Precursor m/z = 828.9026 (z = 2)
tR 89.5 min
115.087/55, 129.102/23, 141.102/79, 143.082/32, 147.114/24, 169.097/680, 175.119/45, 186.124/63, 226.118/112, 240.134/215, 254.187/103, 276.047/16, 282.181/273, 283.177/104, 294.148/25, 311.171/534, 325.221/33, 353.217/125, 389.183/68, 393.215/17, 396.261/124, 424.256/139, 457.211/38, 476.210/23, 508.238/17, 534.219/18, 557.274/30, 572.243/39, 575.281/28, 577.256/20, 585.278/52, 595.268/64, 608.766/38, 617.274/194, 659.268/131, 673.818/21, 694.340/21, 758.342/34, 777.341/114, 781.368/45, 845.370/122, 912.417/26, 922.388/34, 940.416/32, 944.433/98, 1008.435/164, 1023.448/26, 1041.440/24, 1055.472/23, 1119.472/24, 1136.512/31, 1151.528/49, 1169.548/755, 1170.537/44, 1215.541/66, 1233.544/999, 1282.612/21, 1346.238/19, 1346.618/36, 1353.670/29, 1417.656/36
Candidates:
1. AAPAIPQYSVSDYM[Oxidation]K 99%
PTMs: oxidation on M14
Formula: C74H113N17O24S
Precursor error: +2.5 ppm
Share of listed intensity explained: 88%
Cleavages seen: 12 of 14
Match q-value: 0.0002
From protein: Mitochondrial phosphate carrier protein (MIR1, P23641)
Residues: 5-19
Measured neutral mass: 1655.791 Da
Order not fixed by the main ion series: P6-Q7
Explained peaks:
115.087/55 [a2+], 129.102/23 [y1-H2O+], 141.102/79 [int AP-CO], 143.082/32 [b2+], 147.114/24 [y1+], 169.097/680 [int AP], 175.119/45 [unassigned], 186.124/63 [unassigned], 226.118/112 [int PQ], 240.134/215 [b3+], 254.187/103 [unassigned], 276.047/16 [unassigned], 282.181/273 [int PAI], 283.177/104 [a4+], 294.148/25 [y2+], 311.171/534 [b4+], 325.221/33 [unassigned], 353.217/125 [int APAI], 389.183/68 [int PQY], 393.215/17 [y3-CH4SO+], 396.261/124 [a5+], 424.256/139 [b5+], 457.211/38 [y3+], 476.210/23 [int PQYS], 508.238/17 [y4-CH4SO+], 534.219/18 [unassigned], 557.274/30 [unassigned], 572.243/39 [y4+], 575.281/28 [int PQYSV], 577.256/20 [unassigned], 585.278/52 [y10-CH4SO++], 595.268/64 [y5-CH4SO+], 608.766/38 [y10-NH3++], 617.274/194 [y10++], 659.268/131 [y5+], 673.818/21 [y11++], 694.340/21 [y6-CH4SO+], 758.342/34 [y6+], 777.341/114 [unassigned], 781.368/45 [y7-CH4SO+], 845.370/122 [y7+], 912.417/26 [unassigned], 922.388/34 [unassigned], 940.416/32 [unassigned], 944.433/98 [y8-CH4SO+], 1008.435/164 [y8+], 1023.448/26 [unassigned], 1041.440/24 [unassigned], 1055.472/23 [unassigned], 1119.472/24 [y9-NH3+], 1136.512/31 [unassigned], 1151.528/49 [unassigned], 1169.548/755 [y10-CH4SO+], 1170.537/44 [unassigned], 1215.541/66 [y10-H2O+], 1233.544/999 [y10+], 1282.612/21 [unassigned], 1346.238/19 [unassigned], 1346.618/36 [y11+], 1353.670/29 [y12-CH4SO+], 1417.656/36 [y12+]

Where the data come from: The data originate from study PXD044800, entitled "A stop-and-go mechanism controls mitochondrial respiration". The sample derives from Saccharomyces cerevisiae. The study asks how assembly of respiratory complex IV and ATP synthase (complex V) is coordinated in yeast mitochondria, identifying the protein Mra1 as a brake on complex IV assembly. Mitochondria from wild-type and knockout yeast were analysed by complexome profiling (blue-native gel slices) and by differential label-free proteomics of triplicate mitochondrial preparations. enzyme=trypsin. Data were collected on Orbitrap Exploris 480.